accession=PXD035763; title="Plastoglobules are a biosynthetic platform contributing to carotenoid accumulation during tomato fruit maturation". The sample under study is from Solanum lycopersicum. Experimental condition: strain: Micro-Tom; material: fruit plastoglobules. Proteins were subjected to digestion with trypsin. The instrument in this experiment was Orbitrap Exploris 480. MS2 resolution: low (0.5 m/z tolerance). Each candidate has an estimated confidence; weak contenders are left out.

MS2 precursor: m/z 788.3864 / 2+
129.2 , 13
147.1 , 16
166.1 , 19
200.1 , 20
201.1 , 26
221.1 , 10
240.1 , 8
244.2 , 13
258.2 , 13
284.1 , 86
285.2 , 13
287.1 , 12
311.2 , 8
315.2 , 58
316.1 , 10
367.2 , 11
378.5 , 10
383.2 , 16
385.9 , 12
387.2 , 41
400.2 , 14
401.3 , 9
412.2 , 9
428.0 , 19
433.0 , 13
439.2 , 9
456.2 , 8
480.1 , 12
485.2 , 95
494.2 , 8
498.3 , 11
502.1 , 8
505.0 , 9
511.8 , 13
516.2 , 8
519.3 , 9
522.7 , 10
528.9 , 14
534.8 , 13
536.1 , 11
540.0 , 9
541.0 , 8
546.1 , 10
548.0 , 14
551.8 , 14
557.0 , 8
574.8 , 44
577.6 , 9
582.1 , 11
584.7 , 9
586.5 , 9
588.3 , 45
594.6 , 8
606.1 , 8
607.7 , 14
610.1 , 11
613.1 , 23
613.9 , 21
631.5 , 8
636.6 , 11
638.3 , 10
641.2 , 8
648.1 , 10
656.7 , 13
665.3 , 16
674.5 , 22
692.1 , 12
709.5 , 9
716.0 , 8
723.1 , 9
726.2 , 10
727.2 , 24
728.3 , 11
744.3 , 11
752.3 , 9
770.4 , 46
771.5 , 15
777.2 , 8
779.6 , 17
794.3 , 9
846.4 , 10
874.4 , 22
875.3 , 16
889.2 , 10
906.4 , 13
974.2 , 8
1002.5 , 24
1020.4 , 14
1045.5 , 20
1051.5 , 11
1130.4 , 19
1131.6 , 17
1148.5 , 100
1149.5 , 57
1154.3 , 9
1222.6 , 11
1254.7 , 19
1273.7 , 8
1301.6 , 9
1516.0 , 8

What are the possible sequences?
1. AENLPKEEENFQK [99%]

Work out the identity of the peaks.
1148.5 -> y9 | 315.2 -> b3 | 1149.5 -> y9 M+1 | 574.8 -> y9++ | 201.1 -> b2 | 428.0 -> b4 | 779.6 -> p-H2O++ | 147.1 -> y1 | 665.3 -> y5 | 400.2 -> a4 | 129.2 -> y1-H2O | 258.2 -> y2-NH3 | 906.4 -> y7-NH3 | 287.1 -> a3 | 1051.5 -> y8 | 536.1 -> y4 | 794.3 -> y6 | 1301.6 -> b11 | 519.3 -> y4-NH3 | 456.2 -> b8++ | 1273.7 -> a11 | 631.5 -> y10++

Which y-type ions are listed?
y1, y4, y5, y6, y8, y9 and y10.

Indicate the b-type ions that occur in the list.
b2, b3, b4, b8 and b11.

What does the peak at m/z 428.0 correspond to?
The ion b4 accounts for m/z 428.0: the first 4 residues (AENL), charge 1+.